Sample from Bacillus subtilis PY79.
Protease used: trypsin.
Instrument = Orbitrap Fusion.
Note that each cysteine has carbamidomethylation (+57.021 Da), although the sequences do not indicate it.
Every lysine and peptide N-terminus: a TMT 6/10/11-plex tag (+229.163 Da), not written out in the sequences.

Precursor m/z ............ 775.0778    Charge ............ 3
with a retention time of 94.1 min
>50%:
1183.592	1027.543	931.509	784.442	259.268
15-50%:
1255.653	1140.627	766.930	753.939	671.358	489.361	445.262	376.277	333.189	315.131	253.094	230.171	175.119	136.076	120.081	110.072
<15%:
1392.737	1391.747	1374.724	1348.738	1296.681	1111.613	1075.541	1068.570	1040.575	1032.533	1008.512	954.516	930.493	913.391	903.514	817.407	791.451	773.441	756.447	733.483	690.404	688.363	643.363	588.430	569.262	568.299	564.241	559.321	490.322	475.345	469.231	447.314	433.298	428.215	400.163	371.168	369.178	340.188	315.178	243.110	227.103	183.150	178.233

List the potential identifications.
SQPELFHDLPLEEVIGDR (prob. 99%)

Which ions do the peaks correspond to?
y(9)	1027.543
b(8)	1183.592
b(6)	931.509
b(5)	784.442
b(4)	671.358
intact tag	230.171
imm H	110.072
b(2)	445.262
y(10)	1140.627
y(11)	1255.653
y(1)	175.119
imm F	120.081
int(HD)	253.094
a(6)	903.514
a(5)	756.447
y(7)	817.407
int(PLEE)	469.231
y(6)	688.363
int(FHD)	400.163
a(4)	643.363
b(7)	1068.570
y(8)	930.493
int(PLEEV)	568.299
a(7)	1040.575
int(PEL)	340.188
y(5)	559.321
int(PE)	227.103
b(9)	1296.681

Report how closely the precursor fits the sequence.
Theory gives m/z 775.0759; the error is then +2.5 ppm.

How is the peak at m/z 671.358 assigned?
The peak at m/z 671.358 is b(4): the first 4 residues (SQPE), charge 1+.

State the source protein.
DNA topoisomerase 4 subunit A (parC, Q45066), residues 2 to 19.